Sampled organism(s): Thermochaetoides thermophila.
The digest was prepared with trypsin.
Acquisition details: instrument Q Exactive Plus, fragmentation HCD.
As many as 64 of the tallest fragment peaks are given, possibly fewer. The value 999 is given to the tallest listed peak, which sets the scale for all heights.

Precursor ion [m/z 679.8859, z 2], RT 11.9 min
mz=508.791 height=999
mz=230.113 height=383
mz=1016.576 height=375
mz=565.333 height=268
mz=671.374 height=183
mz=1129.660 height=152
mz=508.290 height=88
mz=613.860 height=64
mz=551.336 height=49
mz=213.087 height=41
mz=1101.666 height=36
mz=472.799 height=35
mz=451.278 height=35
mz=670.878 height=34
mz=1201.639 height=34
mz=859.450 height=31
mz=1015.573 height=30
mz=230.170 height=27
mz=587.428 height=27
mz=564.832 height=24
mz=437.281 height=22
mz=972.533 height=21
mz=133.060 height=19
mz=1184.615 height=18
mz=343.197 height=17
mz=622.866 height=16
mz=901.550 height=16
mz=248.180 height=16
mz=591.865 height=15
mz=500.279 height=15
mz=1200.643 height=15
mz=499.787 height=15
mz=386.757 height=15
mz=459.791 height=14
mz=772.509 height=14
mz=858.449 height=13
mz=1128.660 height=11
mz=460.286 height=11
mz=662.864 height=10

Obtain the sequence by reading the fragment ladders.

The precursor at m/z 679.8859, charge 2+, has a neutral mass of 1357.757 Da.

y ladder from the C-terminus, baseline water + proton = 19.018:
y1 133.060: +114.042 = N
y2 230.113: +97.053 = P
y3 343.197: +113.084 = L/I
Last y ion to MH+: 1015.57 = an unassigned stretch

b ladder, read from the N-terminal end, beginning with a proton (1.007):
b1 587.428: +586.421 = K(+229.16) with the terminal +229.16
b3 772.509: +185.081 = a gap, perhaps A + N, or G + Q
b4 901.550: +129.041 = E
b5 1016.576: +115.026 = D
b6 1129.660: +113.084 = L/I
Beyond the last b ion, up to the whole peptide (MH+, less water): 211.09 = a gap, perhaps N + P

What the steps support is [TMT6plex]-K[TMT6plex][185.081]EDLPN; they leave the rest open. Read L as L or I.

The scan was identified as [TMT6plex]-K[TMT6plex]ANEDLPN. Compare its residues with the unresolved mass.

185.081 Da is AN, whose residues add up to 185.080.
Whole peptide: calculated 1357.761 Da, measured 1357.757.

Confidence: 0.99
Annotation:
m/z 133.060: y1
m/z 230.113: y2
m/z 343.197: y3
m/z 587.428: b1
m/z 772.509: b3
m/z 901.550: b4
m/z 451.278: b4^2+
m/z 1016.576: b5
m/z 508.791: b5^2+
m/z 1129.660: b6
m/z 565.333: b6^2+
m/z 613.860: b7^2+
m/z 213.087: y2-NH3
m/z 499.787: b5-H2O^2+
m/z 500.279: b5-NH3^2+
m/z 1101.666: a6
m/z 670.878: parent-H2O^2+
m/z 671.374: parent-NH3^2+
m/z 230.170: tag ion